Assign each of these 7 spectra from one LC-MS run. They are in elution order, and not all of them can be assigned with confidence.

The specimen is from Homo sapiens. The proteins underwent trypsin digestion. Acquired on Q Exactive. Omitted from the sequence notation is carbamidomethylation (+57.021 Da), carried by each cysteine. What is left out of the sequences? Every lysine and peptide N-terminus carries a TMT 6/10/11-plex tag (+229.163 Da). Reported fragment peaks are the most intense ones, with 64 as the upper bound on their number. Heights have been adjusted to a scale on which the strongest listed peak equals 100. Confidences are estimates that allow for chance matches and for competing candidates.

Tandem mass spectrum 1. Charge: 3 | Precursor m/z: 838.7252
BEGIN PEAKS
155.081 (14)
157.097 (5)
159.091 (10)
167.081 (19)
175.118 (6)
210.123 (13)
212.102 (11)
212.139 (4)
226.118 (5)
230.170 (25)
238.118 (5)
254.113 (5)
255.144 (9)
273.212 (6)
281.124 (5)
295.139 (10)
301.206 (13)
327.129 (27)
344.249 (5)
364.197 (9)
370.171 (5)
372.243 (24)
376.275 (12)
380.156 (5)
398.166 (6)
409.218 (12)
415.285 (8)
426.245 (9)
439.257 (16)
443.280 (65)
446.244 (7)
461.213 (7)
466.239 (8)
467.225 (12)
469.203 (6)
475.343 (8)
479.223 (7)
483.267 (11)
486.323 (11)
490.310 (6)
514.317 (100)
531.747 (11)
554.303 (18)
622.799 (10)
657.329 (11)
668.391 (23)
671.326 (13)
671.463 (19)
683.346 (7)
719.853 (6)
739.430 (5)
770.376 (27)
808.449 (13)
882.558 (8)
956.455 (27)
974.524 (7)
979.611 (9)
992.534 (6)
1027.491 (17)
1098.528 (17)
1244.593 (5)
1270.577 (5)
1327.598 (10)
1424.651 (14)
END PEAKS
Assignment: AAAAPGAS(+79.97)PSPGGDAAWSEAGPGPR, moderate, 70%; alternatively AAAAPGASPS(+79.97)PGGDAAWSEAGPGPR, very weak, 25%
Positional isomers that this scan does not fully resolve.
Identified fragments, assuming the first:
BEGIN PEAKS
155.081 (14) internal PG
157.097 (5) n/a
159.091 (10) Imm-W
167.081 (19) n/a
175.118 (6) y(1)
210.123 (13) n/a
212.102 (11) internal PGG
212.139 (4) n/a
226.118 (5) internal APG
230.170 (25) whole tag
238.118 (5) n/a
254.113 (5) n/a
255.144 (9) y(2)-NH3
273.212 (6) a(1)
281.124 (5) n/a
295.139 (10) n/a
301.206 (13) b(1)
327.129 (27) internal PGGD
344.249 (5) a(2)
364.197 (9) n/a
370.171 (5) n/a
372.243 (24) b(2)
376.275 (12) n/a
380.156 (5) n/a
398.166 (6) internal PGGDA
409.218 (12) y(4)-NH3
415.285 (8) a(3)
426.245 (9) y(4)
439.257 (16) n/a
443.280 (65) b(3)
446.244 (7) n/a
461.213 (7) n/a
466.239 (8) y(5)-NH3
467.225 (12) n/a
469.203 (6) internal PGGDAA
475.343 (8) n/a
479.223 (7) n/a
483.267 (11) y(5)
486.323 (11) a(4)
490.310 (6) n/a
514.317 (100) b(4)
531.747 (11) n/a
554.303 (18) y(6)
622.799 (10) n/a
657.329 (11) n/a
668.391 (23) b(6)
671.326 (13) n/a
671.463 (19) n/a
683.346 (7) y(7)
719.853 (6) n/a
739.430 (5) b(7)
770.376 (27) y(8)
808.449 (13) b(8)-H3PO4
882.558 (8) n/a
956.455 (27) y(9)
974.524 (7) n/a
979.611 (9) n/a
992.534 (6) b(10)-H3PO4
1027.491 (17) y(10)
1098.528 (17) y(11)
1244.593 (5) b(12)
1270.577 (5) y(13)
1327.598 (10) y(14)
1424.651 (14) y(15)
END PEAKS

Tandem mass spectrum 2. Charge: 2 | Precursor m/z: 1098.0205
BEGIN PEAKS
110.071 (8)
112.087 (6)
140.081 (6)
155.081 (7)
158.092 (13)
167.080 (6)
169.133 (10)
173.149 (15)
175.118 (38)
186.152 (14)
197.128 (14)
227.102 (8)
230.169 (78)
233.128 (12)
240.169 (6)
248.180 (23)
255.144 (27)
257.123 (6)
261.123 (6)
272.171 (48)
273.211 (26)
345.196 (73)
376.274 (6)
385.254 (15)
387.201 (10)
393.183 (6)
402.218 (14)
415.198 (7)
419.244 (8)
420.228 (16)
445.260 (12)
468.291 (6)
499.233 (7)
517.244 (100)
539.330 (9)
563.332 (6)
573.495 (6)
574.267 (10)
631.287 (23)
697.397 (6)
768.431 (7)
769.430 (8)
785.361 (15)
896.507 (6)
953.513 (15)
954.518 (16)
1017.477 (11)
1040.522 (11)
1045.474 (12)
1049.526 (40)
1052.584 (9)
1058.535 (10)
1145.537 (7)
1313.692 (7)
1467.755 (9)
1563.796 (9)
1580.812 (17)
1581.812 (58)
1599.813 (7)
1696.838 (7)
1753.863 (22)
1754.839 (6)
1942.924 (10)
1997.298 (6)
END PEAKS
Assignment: DGDGGRRDVPGT(+79.97)LMEPGR picked at isotope +1, moderate, 65%; alternatively DGDGGRRDVPGT(+79.97)LMEGPR picked at isotope +1, very weak, 5%
The order of two neighbouring residues is in doubt.
Identified fragments, assuming the first:
BEGIN PEAKS
110.071 (8) n/a
112.087 (6) Imm-R-NH3
140.081 (6) n/a
155.081 (7) n/a
158.092 (13) y(1)-NH3
167.080 (6) n/a
169.133 (10) n/a
173.149 (15) n/a
175.118 (38) y(1)
186.152 (14) n/a
197.128 (14) n/a
227.102 (8) n/a
230.169 (78) whole tag
233.128 (12) n/a
240.169 (6) n/a
248.180 (23) n/a
255.144 (27) n/a
257.123 (6) n/a
261.123 (6) n/a
272.171 (48) n/a
273.211 (26) n/a
345.196 (73) b(1)
376.274 (6) n/a
385.254 (15) n/a
387.201 (10) n/a
393.183 (6) n/a
402.218 (14) b(2)
415.198 (7) n/a
419.244 (8) n/a
420.228 (16) n/a
445.260 (12) n/a
468.291 (6) n/a
499.233 (7) b(3)-H2O
517.244 (100) b(3)
539.330 (9) n/a
563.332 (6) n/a
573.495 (6) n/a
574.267 (10) b(4)
631.287 (23) b(5)
697.397 (6) n/a
768.431 (7) n/a
769.430 (8) n/a
785.361 (15) n/a
896.507 (6) n/a
953.513 (15) n/a
954.518 (16) n/a
1017.477 (11) n/a
1040.522 (11) n/a
1045.474 (12) n/a
1049.526 (40) n/a
1052.584 (9) n/a
1058.535 (10) n/a
1145.537 (7) n/a
1313.692 (7) n/a
1467.755 (9) n/a
1563.796 (9) n/a
1580.812 (17) n/a
1581.812 (58) n/a
1599.813 (7) n/a
1696.838 (7) n/a
1753.863 (22) n/a
1754.839 (6) n/a
1942.924 (10) n/a
1997.298 (6) n/a
END PEAKS

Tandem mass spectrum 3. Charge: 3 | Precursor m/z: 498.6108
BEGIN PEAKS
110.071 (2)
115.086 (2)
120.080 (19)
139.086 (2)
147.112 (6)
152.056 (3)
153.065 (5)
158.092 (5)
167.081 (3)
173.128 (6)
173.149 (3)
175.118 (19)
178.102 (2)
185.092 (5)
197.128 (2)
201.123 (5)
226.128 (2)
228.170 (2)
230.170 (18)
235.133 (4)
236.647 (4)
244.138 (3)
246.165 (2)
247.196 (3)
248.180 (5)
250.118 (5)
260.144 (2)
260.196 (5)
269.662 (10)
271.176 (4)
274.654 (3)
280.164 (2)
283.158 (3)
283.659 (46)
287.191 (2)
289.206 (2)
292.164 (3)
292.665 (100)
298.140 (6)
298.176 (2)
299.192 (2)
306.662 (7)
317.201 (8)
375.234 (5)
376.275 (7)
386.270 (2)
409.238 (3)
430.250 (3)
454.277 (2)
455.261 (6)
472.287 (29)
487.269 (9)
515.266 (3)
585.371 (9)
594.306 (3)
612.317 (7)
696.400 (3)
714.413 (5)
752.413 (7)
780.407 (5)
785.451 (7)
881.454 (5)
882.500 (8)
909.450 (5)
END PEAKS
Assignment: SES(-18.01)PPAELPSLR, moderate, 75%; alternatively S(-18.01)ESPPAELPSLR, very weak, 10%
Positional isomers that this scan does not fully resolve.
Identified fragments, assuming the first:
BEGIN PEAKS
110.071 (2) n/a
115.086 (2) n/a
120.080 (19) n/a
139.086 (2) n/a
147.112 (6) n/a
152.056 (3) n/a
153.065 (5) n/a
158.092 (5) y(1)-NH3
167.081 (3) n/a
173.128 (6) n/a
173.149 (3) n/a
175.118 (19) y(1)
178.102 (2) n/a
185.092 (5) n/a
197.128 (2) n/a
201.123 (5) n/a
226.128 (2) n/a
228.170 (2) n/a
230.170 (18) whole tag
235.133 (4) n/a
236.647 (4) y(4)²⁺
244.138 (3) n/a
246.165 (2) n/a
247.196 (3) n/a
248.180 (5) n/a
250.118 (5) n/a
260.144 (2) n/a
260.196 (5) n/a
269.662 (10) n/a
271.176 (4) y(2)-NH3
274.654 (3) n/a
280.164 (2) internal LPS-H2O
283.158 (3) n/a
283.659 (46) n/a
287.191 (2) n/a
289.206 (2) a(1)
292.164 (3) n/a
292.665 (100) n/a
298.140 (6) internal PAE
298.176 (2) internal LPS
299.192 (2) n/a
306.662 (7) n/a
317.201 (8) b(1)
375.234 (5) y(3)
376.275 (7) n/a
386.270 (2) n/a
409.238 (3) n/a
430.250 (3) n/a
454.277 (2) y(4)-H2O
455.261 (6) y(4)-NH3
472.287 (29) y(4)
487.269 (9) a(3)
515.266 (3) b(3)
585.371 (9) y(5)
594.306 (3) b(4)-H2O
612.317 (7) b(4)
696.400 (3) y(6)-H2O
714.413 (5) y(6)
752.413 (7) a(6)
780.407 (5) b(6)
785.451 (7) y(7)
881.454 (5) a(7)
882.500 (8) y(8)
909.450 (5) b(7)
END PEAKS

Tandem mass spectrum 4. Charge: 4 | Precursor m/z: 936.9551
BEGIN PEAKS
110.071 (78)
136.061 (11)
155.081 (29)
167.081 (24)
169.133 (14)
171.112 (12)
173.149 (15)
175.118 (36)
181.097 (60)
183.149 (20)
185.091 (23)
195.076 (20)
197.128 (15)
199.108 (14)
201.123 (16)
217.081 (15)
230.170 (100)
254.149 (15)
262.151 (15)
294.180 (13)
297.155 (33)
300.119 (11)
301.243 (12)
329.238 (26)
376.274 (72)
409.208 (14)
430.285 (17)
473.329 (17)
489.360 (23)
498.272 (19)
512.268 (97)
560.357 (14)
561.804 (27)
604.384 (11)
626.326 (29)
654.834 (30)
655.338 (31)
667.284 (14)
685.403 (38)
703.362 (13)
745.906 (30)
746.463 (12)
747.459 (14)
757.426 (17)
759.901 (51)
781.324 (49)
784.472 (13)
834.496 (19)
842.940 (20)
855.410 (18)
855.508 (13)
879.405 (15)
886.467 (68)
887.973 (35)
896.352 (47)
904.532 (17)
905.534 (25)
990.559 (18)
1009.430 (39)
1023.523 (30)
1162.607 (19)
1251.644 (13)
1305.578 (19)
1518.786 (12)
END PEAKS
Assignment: VTPTEEHVEGPLPS(+79.97)PVTNGTSPAQLN(+0.98)GGSACSSR picked at isotope +1, strong, 90%
Modifications: phosphorylation on S14 and deamidation on N26
Identified fragments:
BEGIN PEAKS
110.071 (78) Imm-H
136.061 (11) n/a
155.081 (29) internal GP
167.081 (24) internal SP-H2O
169.133 (14) internal PV-CO
171.112 (12) internal TP-CO
173.149 (15) n/a
175.118 (36) y(1)
181.097 (60) internal TP-H2O
183.149 (20) n/a
185.091 (23) internal SP
195.076 (20) n/a
197.128 (15) internal PV
199.108 (14) internal TP
201.123 (16) internal VT
217.081 (15) n/a
230.170 (100) whole tag
254.149 (15) n/a
262.151 (15) y(2)
294.180 (13) n/a
297.155 (33) internal PAQ
300.119 (11) n/a
301.243 (12) a(1)
329.238 (26) b(1)
376.274 (72) n/a
409.208 (14) n/a
430.285 (17) b(2)
473.329 (17) n/a
489.360 (23) n/a
498.272 (19) n/a
512.268 (97) b(7)²⁺
560.357 (14) n/a
561.804 (27) b(8)²⁺
604.384 (11) n/a
626.326 (29) b(9)²⁺
654.834 (30) b(10)²⁺
655.338 (31) b(10)²⁺+i
667.284 (14) y(6)
685.403 (38) n/a
703.362 (13) b(11)²⁺
745.906 (30) n/a
746.463 (12) n/a
747.459 (14) n/a
757.426 (17) b(5)
759.901 (51) b(12)²⁺
781.324 (49) y(8)
784.472 (13) n/a
834.496 (19) n/a
842.940 (20) b(14)-H3PO4²⁺
855.410 (18) n/a
855.508 (13) n/a
879.405 (15) n/a
886.467 (68) b(6)
887.973 (35) n/a
896.352 (47) y(9)
904.532 (17) n/a
905.534 (25) n/a
990.559 (18) n/a
1009.430 (39) y(10)
1023.523 (30) b(7)
1162.607 (19) n/a
1251.644 (13) b(9)
1305.578 (19) y(13)
1518.786 (12) b(12)
END PEAKS

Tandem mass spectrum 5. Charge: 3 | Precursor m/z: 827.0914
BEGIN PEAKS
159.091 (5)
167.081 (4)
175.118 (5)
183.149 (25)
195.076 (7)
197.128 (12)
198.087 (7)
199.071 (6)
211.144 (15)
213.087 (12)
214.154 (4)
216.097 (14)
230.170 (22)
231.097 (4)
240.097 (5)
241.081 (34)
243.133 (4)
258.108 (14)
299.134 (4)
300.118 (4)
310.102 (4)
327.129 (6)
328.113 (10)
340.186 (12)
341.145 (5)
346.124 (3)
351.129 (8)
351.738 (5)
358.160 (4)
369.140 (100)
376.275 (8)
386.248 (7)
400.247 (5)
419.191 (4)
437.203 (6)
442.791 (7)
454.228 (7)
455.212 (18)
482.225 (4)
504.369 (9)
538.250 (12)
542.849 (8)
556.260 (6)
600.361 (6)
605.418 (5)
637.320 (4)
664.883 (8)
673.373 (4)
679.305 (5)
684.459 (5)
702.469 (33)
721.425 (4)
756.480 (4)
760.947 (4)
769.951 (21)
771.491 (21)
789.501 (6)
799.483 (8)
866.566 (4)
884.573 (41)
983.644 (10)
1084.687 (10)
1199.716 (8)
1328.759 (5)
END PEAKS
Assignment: TLLDVLVCLYTECSHSALR, weak, 40%
Identified fragments:
BEGIN PEAKS
159.091 (5) n/a
167.081 (4) n/a
175.118 (5) y(1)
183.149 (25) n/a
195.076 (7) n/a
197.128 (12) n/a
198.087 (7) n/a
199.071 (6) n/a
211.144 (15) n/a
213.087 (12) n/a
214.154 (4) n/a
216.097 (14) n/a
230.170 (22) whole tag
231.097 (4) n/a
240.097 (5) n/a
241.081 (34) n/a
243.133 (4) n/a
258.108 (14) n/a
299.134 (4) n/a
300.118 (4) n/a
310.102 (4) n/a
327.129 (6) n/a
328.113 (10) n/a
340.186 (12) n/a
341.145 (5) n/a
346.124 (3) n/a
351.129 (8) n/a
351.738 (5) n/a
358.160 (4) n/a
369.140 (100) n/a
376.275 (8) n/a
386.248 (7) n/a
400.247 (5) n/a
419.191 (4) n/a
437.203 (6) n/a
442.791 (7) n/a
454.228 (7) n/a
455.212 (18) n/a
482.225 (4) n/a
504.369 (9) n/a
538.250 (12) n/a
542.849 (8) n/a
556.260 (6) n/a
600.361 (6) n/a
605.418 (5) n/a
637.320 (4) n/a
664.883 (8) n/a
673.373 (4) n/a
679.305 (5) n/a
684.459 (5) n/a
702.469 (33) n/a
721.425 (4) n/a
756.480 (4) n/a
760.947 (4) n/a
769.951 (21) n/a
771.491 (21) b(5)
789.501 (6) n/a
799.483 (8) n/a
866.566 (4) b(6)-H2O
884.573 (41) b(6)
983.644 (10) b(7)
1084.687 (10) n/a
1199.716 (8) n/a
1328.759 (5) n/a
END PEAKS

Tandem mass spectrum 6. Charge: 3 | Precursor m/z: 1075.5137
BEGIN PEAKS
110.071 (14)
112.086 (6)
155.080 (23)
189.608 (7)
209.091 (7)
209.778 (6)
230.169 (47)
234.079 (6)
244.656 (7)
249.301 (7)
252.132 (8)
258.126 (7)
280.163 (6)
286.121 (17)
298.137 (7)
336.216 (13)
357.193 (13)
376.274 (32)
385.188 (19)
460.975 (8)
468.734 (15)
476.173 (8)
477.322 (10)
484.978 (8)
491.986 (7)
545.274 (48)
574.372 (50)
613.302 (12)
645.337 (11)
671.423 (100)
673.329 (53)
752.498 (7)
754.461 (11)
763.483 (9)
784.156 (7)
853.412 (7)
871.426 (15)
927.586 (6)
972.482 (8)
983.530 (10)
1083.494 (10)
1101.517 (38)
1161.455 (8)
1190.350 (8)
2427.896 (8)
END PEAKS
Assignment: EADQPTTEPGMVLDSVEAGDTT(+79.97)PPTK, moderate, 80%
Identified fragments:
BEGIN PEAKS
110.071 (14) n/a
112.086 (6) n/a
155.080 (23) internal PG
189.608 (7) n/a
209.091 (7) n/a
209.778 (6) n/a
230.169 (47) whole tag
234.079 (6) n/a
244.656 (7) n/a
249.301 (7) n/a
252.132 (8) n/a
258.126 (7) n/a
280.163 (6) n/a
286.121 (17) internal PGM
298.137 (7) n/a
336.216 (13) y(4)²⁺
357.193 (13) n/a
376.274 (32) y(1)
385.188 (19) internal PGMV
460.975 (8) n/a
468.734 (15) y(6)-NH3²⁺
476.173 (8) n/a
477.322 (10) y(2)
484.978 (8) n/a
491.986 (7) n/a
545.274 (48) b(3)
574.372 (50) y(3)
613.302 (12) n/a
645.337 (11) a(4)
671.423 (100) y(4)
673.329 (53) b(4)
752.498 (7) n/a
754.461 (11) y(5)-H3PO4
763.483 (9) n/a
784.156 (7) n/a
853.412 (7) b(6)-H2O
871.426 (15) b(6)
927.586 (6) n/a
972.482 (8) b(7)
983.530 (10) n/a
1083.494 (10) n/a
1101.517 (38) b(8)
1161.455 (8) n/a
1190.350 (8) n/a
2427.896 (8) n/a
END PEAKS

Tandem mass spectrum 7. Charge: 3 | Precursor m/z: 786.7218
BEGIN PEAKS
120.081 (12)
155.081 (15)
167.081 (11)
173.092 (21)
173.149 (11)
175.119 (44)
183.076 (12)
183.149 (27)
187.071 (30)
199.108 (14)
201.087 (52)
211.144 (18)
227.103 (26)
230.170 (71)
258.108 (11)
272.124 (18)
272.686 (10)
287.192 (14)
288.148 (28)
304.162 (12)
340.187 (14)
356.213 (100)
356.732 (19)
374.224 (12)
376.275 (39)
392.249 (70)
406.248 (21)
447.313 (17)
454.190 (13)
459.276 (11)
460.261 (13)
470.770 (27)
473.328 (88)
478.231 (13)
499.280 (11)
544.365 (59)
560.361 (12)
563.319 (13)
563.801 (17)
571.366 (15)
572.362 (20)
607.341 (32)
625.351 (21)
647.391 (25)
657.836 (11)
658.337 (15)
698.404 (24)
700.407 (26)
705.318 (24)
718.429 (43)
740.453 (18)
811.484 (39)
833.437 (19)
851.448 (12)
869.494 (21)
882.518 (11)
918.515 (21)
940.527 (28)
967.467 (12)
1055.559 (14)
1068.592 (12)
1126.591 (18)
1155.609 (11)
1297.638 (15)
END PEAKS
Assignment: GS(+79.97)PPGPELPIETALDDRER, very strong, 99%
Modifications: phosphorylation on S2
Identified fragments:
BEGIN PEAKS
120.081 (12) n/a
155.081 (15) n/a
167.081 (11) n/a
173.092 (21) n/a
173.149 (11) n/a
175.119 (44) y(1)
183.076 (12) n/a
183.149 (27) n/a
187.071 (30) n/a
199.108 (14) n/a
201.087 (52) n/a
211.144 (18) n/a
227.103 (26) n/a
230.170 (71) whole tag
258.108 (11) n/a
272.124 (18) n/a
272.686 (10) n/a
287.192 (14) b(1)
288.148 (28) y(4)²⁺
304.162 (12) y(2)
340.187 (14) internal PEL
356.213 (100) b(2)-H3PO4
356.732 (19) n/a
374.224 (12) n/a
376.275 (39) n/a
392.249 (70) n/a
406.248 (21) n/a
447.313 (17) n/a
454.190 (13) b(2)
459.276 (11) n/a
460.261 (13) y(3)
470.770 (27) n/a
473.328 (88) n/a
478.231 (13) internal PPGPE
499.280 (11) n/a
544.365 (59) n/a
560.361 (12) n/a
563.319 (13) n/a
563.801 (17) n/a
571.366 (15) n/a
572.362 (20) n/a
607.341 (32) b(5)-H3PO4
625.351 (21) internal PIETAL
647.391 (25) n/a
657.836 (11) y(11)²⁺
658.337 (15) y(11)²⁺+i
698.404 (24) n/a
700.407 (26) n/a
705.318 (24) b(5)
718.429 (43) n/a
740.453 (18) n/a
811.484 (39) n/a
833.437 (19) b(7)-H3PO4
851.448 (12) n/a
869.494 (21) n/a
882.518 (11) n/a
918.515 (21) n/a
940.527 (28) n/a
967.467 (12) n/a
1055.559 (14) n/a
1068.592 (12) n/a
1126.591 (18) n/a
1155.609 (11) n/a
1297.638 (15) y(11)-NH3
END PEAKS